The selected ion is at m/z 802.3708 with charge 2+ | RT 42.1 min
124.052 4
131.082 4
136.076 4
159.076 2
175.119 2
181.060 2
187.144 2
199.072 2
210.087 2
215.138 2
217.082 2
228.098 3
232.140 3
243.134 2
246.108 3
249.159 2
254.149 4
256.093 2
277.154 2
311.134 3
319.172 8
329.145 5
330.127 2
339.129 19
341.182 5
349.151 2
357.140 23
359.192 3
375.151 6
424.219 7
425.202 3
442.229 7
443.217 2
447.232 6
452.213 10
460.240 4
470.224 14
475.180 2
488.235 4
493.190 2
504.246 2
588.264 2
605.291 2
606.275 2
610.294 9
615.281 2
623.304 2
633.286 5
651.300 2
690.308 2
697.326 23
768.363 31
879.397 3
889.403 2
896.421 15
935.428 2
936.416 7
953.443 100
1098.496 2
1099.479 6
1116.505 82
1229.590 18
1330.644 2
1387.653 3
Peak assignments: internal-GT-CO at 131.082 | Y immonium at 136.076 | internal-GT at 159.076 | y1 at 175.119 | internal-TL-CO at 187.144 | b2-H2O at 199.072 | internal-TL at 215.138 | b2 at 217.082 | y2 at 232.140 | a3 at 246.108 | internal-LY-CO at 249.159 | b3-H2O at 256.093 | internal-LY at 277.154 | y3 at 319.172 | internal-YGQ at 349.151 | b4-H2O at 357.140 | internal-SGTL at 359.192 | b4 at 375.151 | y4 at 447.232 | a5 at 460.240 | b5-H2O at 470.224 | b5 at 488.235 | y5 at 610.294 | a6 at 623.304 | b6-H2O at 633.286 | b6 at 651.300 | b7-H2O at 690.308 | y6 at 697.326 | y7 at 768.363 | y8-NH3 at 879.397 | b9-H2O at 889.403 | y8 at 896.421 | y9-H2O at 935.428 | y9-NH3 at 936.416 | y9 at 953.443 | y10-H2O at 1098.496 | y10-NH3 at 1099.479 | y10 at 1116.505 | y11 at 1229.590 | y12 at 1330.644 | y13 at 1387.653
Possible identities: {"ESGTLYGQASYQSGR": 0.99}
Modifications: none
Elemental formula: C67H102N20O26
Calculated monoisotopic mass: 1602.7274 Da
Error: -0.2 ppm
Matched intensity: 82%

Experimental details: Sample: Segatella baroniae B14. Sample conditions: strain: B14; material: cells; medium: M2-B. Digestion of the proteins employed trypsin. Run on Q Exactive HF, fragmented with HCD.